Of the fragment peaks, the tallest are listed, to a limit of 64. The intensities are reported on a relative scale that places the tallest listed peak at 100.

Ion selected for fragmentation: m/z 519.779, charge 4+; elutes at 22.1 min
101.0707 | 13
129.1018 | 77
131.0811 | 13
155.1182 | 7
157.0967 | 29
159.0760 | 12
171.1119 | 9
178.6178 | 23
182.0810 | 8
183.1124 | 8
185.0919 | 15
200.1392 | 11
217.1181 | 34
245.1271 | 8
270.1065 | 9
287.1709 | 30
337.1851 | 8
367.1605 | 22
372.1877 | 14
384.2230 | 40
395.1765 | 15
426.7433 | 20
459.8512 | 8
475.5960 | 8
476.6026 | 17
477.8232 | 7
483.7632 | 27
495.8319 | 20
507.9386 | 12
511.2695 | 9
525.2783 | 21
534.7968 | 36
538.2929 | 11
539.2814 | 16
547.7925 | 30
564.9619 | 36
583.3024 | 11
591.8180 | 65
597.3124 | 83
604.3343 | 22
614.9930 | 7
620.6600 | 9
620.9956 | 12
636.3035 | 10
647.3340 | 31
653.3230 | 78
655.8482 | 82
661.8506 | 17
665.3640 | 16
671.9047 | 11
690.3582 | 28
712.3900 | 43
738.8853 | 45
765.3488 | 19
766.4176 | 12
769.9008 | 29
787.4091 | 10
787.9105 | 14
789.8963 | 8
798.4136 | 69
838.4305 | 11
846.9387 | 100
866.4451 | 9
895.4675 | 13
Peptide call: KASPPGDLQNPKRARQDPT
Assignment confidence: near certain
Next best: none close
Theoretical neutral mass: 2075.0872 Da
Explained intensity: 62%
From protein: DNA fragmentation factor subunit alpha (DFFA, O00273)
Species: Homo sapiens
Residues the ladder does not order: K1-A2, P11-D17, P18-T19
Assigned peaks: 217.1181 y2, 534.7968 y9 2+, 591.8180 y10 2+, 655.8482 y11 2+, 712.3900 y12 2+, 769.9008 y13 2+, 798.4136 y14 2+, 846.9387 y15 2+, 564.9619 y15 3+, 895.4675 y16 2+, 597.3124 y16 3+, 200.1392 b2, 287.1709 b3, 384.2230 b4, 538.2929 b6, 653.3230 b7, 620.6600 b17 3+, 583.3024 y10-NH3 2+, 647.3340 y11-NH3 2+, 789.8963 y14-NH3 2+, 838.4305 y15-NH3 2+, 183.1124 b2-NH3, 131.0811 int. AS-CO, 157.0967 int. SP-CO, 159.0760 int. AS, 185.0919 int. SP, 270.1065 int. PGD, 367.1605 int. PPGD, 101.0707 imm(Q), 620.9956 b17 3+ M+1

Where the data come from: The sample was sourced from Homo sapiens. Which fragmentation method? HCD.